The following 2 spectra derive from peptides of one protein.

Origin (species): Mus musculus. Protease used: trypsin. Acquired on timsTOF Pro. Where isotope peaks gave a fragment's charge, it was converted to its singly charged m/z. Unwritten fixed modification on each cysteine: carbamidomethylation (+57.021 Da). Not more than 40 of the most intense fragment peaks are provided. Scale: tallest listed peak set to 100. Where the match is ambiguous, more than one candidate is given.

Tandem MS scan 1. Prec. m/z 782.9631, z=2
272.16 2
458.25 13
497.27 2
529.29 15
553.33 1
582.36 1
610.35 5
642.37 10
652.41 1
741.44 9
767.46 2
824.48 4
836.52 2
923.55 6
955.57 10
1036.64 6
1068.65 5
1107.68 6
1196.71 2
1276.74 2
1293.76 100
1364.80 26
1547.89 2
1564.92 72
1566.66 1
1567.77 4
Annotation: y3 458.25, y4 529.29, y5 642.37, y6 741.44, y7 955.57, y8 1068.65, y9 1196.71, y10 1293.76, y11 1364.80, b3 272.16, b5 497.27, b6 610.35, b7 824.48, b8 923.55, b9 1036.64, b10 1107.68, y10-NH3 1276.74, a6 582.36, precursor 1564.92, internal PQIK[hydroxyisobutyryl] 553.33
Candidate: SLAPQIK[hydroxyisobutyryl]VIAPWR (very likely, 90%)

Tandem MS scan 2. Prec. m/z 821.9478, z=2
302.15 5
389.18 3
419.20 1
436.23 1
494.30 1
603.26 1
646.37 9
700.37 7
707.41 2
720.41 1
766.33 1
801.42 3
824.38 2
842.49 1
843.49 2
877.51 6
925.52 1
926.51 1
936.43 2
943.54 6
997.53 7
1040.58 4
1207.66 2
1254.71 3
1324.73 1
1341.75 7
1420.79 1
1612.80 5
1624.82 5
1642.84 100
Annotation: y2 302.15, y3 389.18, y5 700.37, y6 801.42, y8 997.53, y10 1207.66, b4 436.23, b6 646.37, b8 842.49, b9 943.54, b10 1040.58, b11 1254.71, b12 1341.75, b4-NH3 419.20, b9-H2O 925.52, b9-NH3 926.51, b12-NH3 1324.73, b13-H2O 1420.79
Candidate: QHGIPIPVTPK[hydroxyisobutyryl]SPW (very likely, 90%)

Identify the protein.
Argininosuccinate synthase (Ass1, P16460).

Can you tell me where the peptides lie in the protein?
SLAPQIKVIAPWR (134-146), QHGIPIPVTPKSPW (166-179).

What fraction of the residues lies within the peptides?
The sequence coverage is 27 of 412 residues, equal to 7%.